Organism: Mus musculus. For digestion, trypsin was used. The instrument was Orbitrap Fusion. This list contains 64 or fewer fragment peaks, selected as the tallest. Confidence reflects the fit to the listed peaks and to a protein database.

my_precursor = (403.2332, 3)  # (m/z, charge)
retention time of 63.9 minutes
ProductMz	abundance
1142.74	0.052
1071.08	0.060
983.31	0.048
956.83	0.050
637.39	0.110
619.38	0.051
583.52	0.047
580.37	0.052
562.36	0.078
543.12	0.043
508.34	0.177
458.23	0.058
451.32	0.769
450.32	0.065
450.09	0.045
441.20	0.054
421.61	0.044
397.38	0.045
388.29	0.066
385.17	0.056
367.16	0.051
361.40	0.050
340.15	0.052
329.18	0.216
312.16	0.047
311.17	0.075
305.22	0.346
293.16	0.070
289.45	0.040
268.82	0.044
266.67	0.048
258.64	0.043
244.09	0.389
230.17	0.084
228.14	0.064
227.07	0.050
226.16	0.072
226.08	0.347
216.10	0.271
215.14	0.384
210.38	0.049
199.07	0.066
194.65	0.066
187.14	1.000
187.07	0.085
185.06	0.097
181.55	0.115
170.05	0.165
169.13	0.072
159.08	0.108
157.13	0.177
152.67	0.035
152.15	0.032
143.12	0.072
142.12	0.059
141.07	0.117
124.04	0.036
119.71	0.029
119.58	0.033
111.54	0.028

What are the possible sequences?
TINELGEK[TMTpro], probability 99%

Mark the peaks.
  451.32 y1
  226.16 y1++
  580.37 y2
  637.39 y3
  215.14 b2
  329.18 b3
  458.23 b4
  562.36 y2-H2O
  619.38 y3-H2O
  311.17 b3-H2O
  312.16 b3-NH3
  441.20 b4-NH3
  187.14 a2
  159.08 internal GE-CO
  187.07 internal GE
  216.10 internal NE-CO
  226.08 internal NE-H2O
  228.14 internal IN
  244.09 internal NE
  305.22 tag ion

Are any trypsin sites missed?
Missed cleavages: none.

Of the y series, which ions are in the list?
y1, y2 and y3.

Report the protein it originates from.
Dihydrolipoyllysine-residue succinyltransferase component of 2-oxoglutarate dehydrogenase complex, mitochondrial (Dlst, Q9D2G2), residues 347 to 354.